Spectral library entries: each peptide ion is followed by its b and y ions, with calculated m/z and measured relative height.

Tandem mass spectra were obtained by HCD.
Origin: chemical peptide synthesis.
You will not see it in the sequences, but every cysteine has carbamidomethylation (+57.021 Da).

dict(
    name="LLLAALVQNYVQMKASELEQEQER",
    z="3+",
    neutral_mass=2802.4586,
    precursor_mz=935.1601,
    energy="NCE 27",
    ms2=[(175.119, 6.7, "y1"), (227.175, 80.7, "b2"), (304.162, 1.9, "y2"), (340.259, 34.7, "b3"), (411.297, 21.6, "b4"), (432.220, 6.4, "y3"), (482.334, 46.5, "b5"), (561.263, 6.7, "y4"), (595.418, 21.5, "b6"), (673.831, 12.5, "y11(2+)"), (689.321, 11.9, "y5"), (694.486, 11.2, "b7"), (739.351, 10.9, "y12(2+)"), (803.380, 8.6, "y13(2+)"), (818.364, 14.0, "y6"), (822.545, 3.1, "b8"), (852.915, 11.5, "y14(2+)"), (931.448, 12.6, "y7"), (934.446, 13.9, "y15(2+)"), (991.468, 33.7, "y16(2+)"), (1055.497, 76.6, "y17(2+)"), (1060.491, 7.0, "y8"), (1099.651, 2.3, "b10"), (1105.031, 100.0, "y18(2+)"), (1147.523, 18.7, "y9"), (1161.573, 74.7, "y19(2+)"), (1197.092, 71.0, "y20(2+)"), (1198.719, 2.7, "b11"), (1218.560, 21.1, "y10"), (1232.610, 67.1, "y21(2+)"), (1289.152, 38.6, "y22(2+)"), (1345.695, 2.2, "y23(2+)"), (1346.655, 10.6, "y11"), (1477.695, 5.3, "y12"), (1605.754, 6.9, "y13"), (1704.822, 1.9, "y14")]
)

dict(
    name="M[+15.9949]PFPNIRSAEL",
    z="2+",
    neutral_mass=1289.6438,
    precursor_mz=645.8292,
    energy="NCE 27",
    ms2=[(132.102, 3.5, "y1"), (245.095, 20.0, "b2"), (261.145, 1.4, "y2"), (392.164, 32.7, "b3"), (419.214, 0.4, "y4"), (436.726, 0.4, "b7(2+)"), (450.251, 13.0, "y8(2+)"), (480.242, 0.5, "b8(2+)"), (489.217, 0.7, "b4"), (515.761, 2.6, "b9(2+)"), (523.785, 24.7, "y9(2+)"), (572.311, 7.4, "y10(2+)"), (575.315, 6.7, "y5"), (580.282, 11.6, "b10(2+)"), (603.260, 0.5, "b5"), (688.399, 2.8, "y6"), (716.344, 1.3, "b6"), (802.442, 7.5, "y7"), (872.445, 0.6, "b7"), (899.495, 100.0, "y8"), (1030.514, 2.1, "b9"), (1046.563, 18.4, "y9"), (1143.616, 7.3, "y10"), (1159.556, 1.2, "b10")]
)

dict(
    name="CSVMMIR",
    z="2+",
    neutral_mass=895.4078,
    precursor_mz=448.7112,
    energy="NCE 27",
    ms2=[(175.119, 19.1, "y1"), (248.070, 32.1, "b2"), (275.646, 0.8, "y4(2+)"), (288.203, 13.3, "y2"), (325.180, 0.6, "y5(2+)"), (347.138, 15.7, "b3"), (419.243, 37.7, "y3"), (478.179, 2.8, "b4"), (550.284, 100.0, "y4"), (649.352, 93.2, "y5"), (736.384, 43.3, "y6")]
)

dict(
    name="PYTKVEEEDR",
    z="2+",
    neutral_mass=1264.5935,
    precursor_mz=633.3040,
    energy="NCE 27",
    ms2=[(175.119, 29.6, "y1"), (261.123, 51.1, "b2"), (290.146, 25.8, "y2"), (362.171, 39.0, "b3"), (419.188, 9.9, "y3"), (452.722, 10.5, "y7(2+)"), (490.266, 27.8, "b4"), (503.246, 61.4, "y8(2+)"), (548.231, 15.1, "y4"), (584.778, 59.3, "y9(2+)"), (589.334, 24.3, "b5"), (677.274, 58.5, "y5"), (718.377, 10.1, "b6"), (776.342, 88.7, "y6"), (847.420, 6.7, "b7"), (904.437, 46.4, "y7"), (976.462, 11.5, "b8"), (1005.485, 100.0, "y8"), (1091.489, 16.6, "b9"), (1168.548, 13.5, "y9")]
)

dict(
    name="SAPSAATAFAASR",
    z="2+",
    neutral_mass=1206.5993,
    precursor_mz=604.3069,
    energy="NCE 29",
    ms2=[(159.076, 3.4, "b2"), (175.119, 1.2, "y1"), (256.129, 8.1, "b3"), (262.151, 1.4, "y2"), (333.188, 2.3, "y3"), (343.161, 0.7, "b4"), (362.193, 0.2, "y7(2+)"), (404.225, 4.2, "y4"), (414.198, 1.2, "b5"), (476.746, 0.3, "y10(2+)"), (485.235, 0.9, "b6"), (525.272, 100.0, "y11(2+)"), (551.294, 11.3, "y5"), (560.791, 1.7, "y12(2+)"), (586.283, 0.7, "b7"), (622.331, 11.9, "y6"), (657.320, 0.3, "b8"), (723.378, 20.6, "y7"), (794.416, 18.1, "y8"), (865.453, 13.4, "y9"), (952.485, 15.3, "y10"), (1049.537, 7.9, "y11")]
)

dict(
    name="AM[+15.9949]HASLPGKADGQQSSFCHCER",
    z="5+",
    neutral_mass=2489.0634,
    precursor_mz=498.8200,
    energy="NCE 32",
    ms2=[(175.119, 25.3, "y1"), (257.608, 13.0, "b5(2+)"), (301.129, 18.1, "y4(2+)"), (304.162, 13.4, "y2"), (314.150, 3.8, "b6(2+)"), (356.139, 29.0, "b3"), (381.145, 50.8, "y5(2+)"), (427.176, 36.0, "b4"), (454.679, 35.1, "y6(2+)"), (464.192, 68.3, "y3"), (490.753, 3.8, "b10(2+)"), (498.195, 54.7, "y7(2+)"), (499.237, 52.9, "b15(3+)"), (514.208, 100.0, "b5"), (541.711, 91.8, "y8(2+)"), (548.266, 4.4, "b11(2+)"), (570.576, 5.8, "y14(3+)"), (576.777, 4.9, "b12(2+)"), (601.251, 91.4, "y4"), (605.740, 5.7, "y9(2+)"), (621.934, 55.6, "y16(3+)"), (627.292, 49.4, "b6"), (698.280, 6.4, "y11(2+)"), (755.794, 12.9, "y12(2+)"), (761.282, 65.2, "y5"), (791.312, 23.0, "y13(2+)"), (883.870, 10.9, "y15(2+)"), (908.350, 34.4, "y6"), (995.382, 30.0, "y7"), (1082.414, 20.3, "y8"), (1210.473, 4.7, "y9")]
)

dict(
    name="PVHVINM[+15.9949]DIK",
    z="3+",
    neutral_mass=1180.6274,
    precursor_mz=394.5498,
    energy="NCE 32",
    ms2=[(147.113, 40.5, "y1"), (167.597, 3.7, "b3(2+)"), (197.128, 3.6, "b2"), (217.132, 4.5, "b4(2+)"), (260.197, 50.8, "y2"), (261.633, 0.7, "y4(2+)"), (273.674, 1.6, "b5(2+)"), (330.695, 15.8, "b6(2+)"), (334.187, 100.0, "b3"), (375.224, 8.9, "y3"), (404.213, 4.6, "b7(2+)"), (433.256, 51.0, "b4"), (461.726, 4.5, "b8(2+)"), (493.260, 4.0, "y8(2+)"), (522.259, 10.4, "y4"), (542.795, 1.9, "y9(2+)"), (546.340, 8.4, "b5"), (636.302, 26.2, "y5"), (660.383, 7.8, "b6"), (749.386, 6.8, "y6"), (848.455, 3.0, "y7"), (922.445, 1.4, "b8")]
)

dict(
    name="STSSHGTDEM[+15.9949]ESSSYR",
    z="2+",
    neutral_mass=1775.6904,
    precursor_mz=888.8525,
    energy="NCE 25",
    ms2=[(175.119, 8.7, "y1"), (425.214, 9.2, "y3"), (500.210, 56.4, "b5"), (512.246, 9.5, "y4"), (557.231, 17.0, "b6"), (599.278, 18.6, "y5"), (658.279, 27.4, "b7"), (707.781, 85.3, "y12(2+)"), (728.321, 10.3, "y6"), (751.297, 49.9, "y13(2+)"), (773.306, 39.4, "b8"), (794.813, 76.2, "y14(2+)"), (875.356, 12.8, "y7"), (902.349, 10.8, "b9"), (1004.399, 34.0, "y8"), (1049.384, 7.8, "b10"), (1119.426, 28.5, "y9"), (1178.427, 14.4, "b11"), (1220.474, 15.8, "y10"), (1277.495, 100.0, "y11"), (1414.554, 17.2, "y12"), (1602.586, 7.6, "b15")]
)

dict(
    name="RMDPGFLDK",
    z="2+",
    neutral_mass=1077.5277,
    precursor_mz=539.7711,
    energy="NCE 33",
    ms2=[(147.113, 40.5, "y1"), (250.618, 0.3, "b4(2+)"), (262.140, 35.4, "y2"), (279.129, 0.7, "b5(2+)"), (288.149, 2.4, "b2"), (352.663, 0.8, "b6(2+)"), (375.224, 10.5, "y3"), (403.176, 100.0, "b3"), (409.205, 0.4, "b7(2+)"), (466.718, 0.3, "b8(2+)"), (500.229, 0.8, "b4"), (522.292, 2.7, "y4"), (557.250, 20.9, "b5"), (579.314, 1.6, "y5"), (676.366, 34.3, "y6"), (704.318, 33.3, "b6"), (791.393, 0.6, "y7"), (817.403, 12.6, "b7"), (922.434, 0.8, "y8"), (932.429, 15.7, "b8")]
)

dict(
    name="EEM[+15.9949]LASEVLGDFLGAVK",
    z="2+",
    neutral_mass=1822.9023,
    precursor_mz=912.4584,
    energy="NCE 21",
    ms2=[(147.113, 13.8, "y1"), (246.181, 15.5, "y2"), (317.218, 7.2, "y3"), (374.240, 26.7, "y4"), (406.128, 21.8, "b3"), (487.324, 5.5, "y5"), (519.212, 14.7, "b4"), (590.249, 37.9, "b5"), (634.392, 8.2, "y6"), (677.281, 10.1, "b6"), (749.419, 20.7, "y7"), (783.416, 10.2, "y15(2+)"), (806.441, 100.0, "y8"), (905.392, 26.2, "b8"), (919.525, 67.8, "y9"), (1018.593, 31.4, "y10"), (1075.498, 5.5, "b10"), (1147.636, 25.6, "y11"), (1234.668, 69.7, "y12"), (1305.705, 27.1, "y13"), (1418.789, 11.5, "y14"), (1578.736, 4.9, "b15"), (1677.804, 4.4, "b16")]
)

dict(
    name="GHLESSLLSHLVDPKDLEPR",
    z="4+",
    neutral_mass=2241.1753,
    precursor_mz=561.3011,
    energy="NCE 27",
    ms2=[(195.088, 9.5, "b2"), (272.172, 8.2, "y2"), (308.172, 5.1, "b3"), (379.214, 3.4, "y6(2+)"), (419.227, 0.7, "b8(2+)"), (427.740, 100.0, "y7(2+)"), (437.214, 2.5, "b4"), (514.298, 2.2, "y4"), (531.272, 6.0, "b10(2+)"), (534.788, 0.7, "y9(2+)"), (587.814, 5.9, "b11(2+)"), (591.330, 0.8, "y10(2+)"), (629.325, 14.1, "y5"), (637.349, 2.4, "b12(2+)"), (645.678, 0.6, "y17(3+)"), (659.859, 0.8, "y11(2+)"), (683.372, 3.6, "y18(3+)"), (694.862, 65.8, "b13(2+)"), (703.375, 1.1, "y12(2+)"), (724.362, 1.1, "b7"), (757.420, 3.1, "y6"), (837.446, 2.7, "b8"), (854.473, 0.9, "y7"), (903.491, 1.2, "y16(2+)"), (924.479, 1.0, "b9")]
)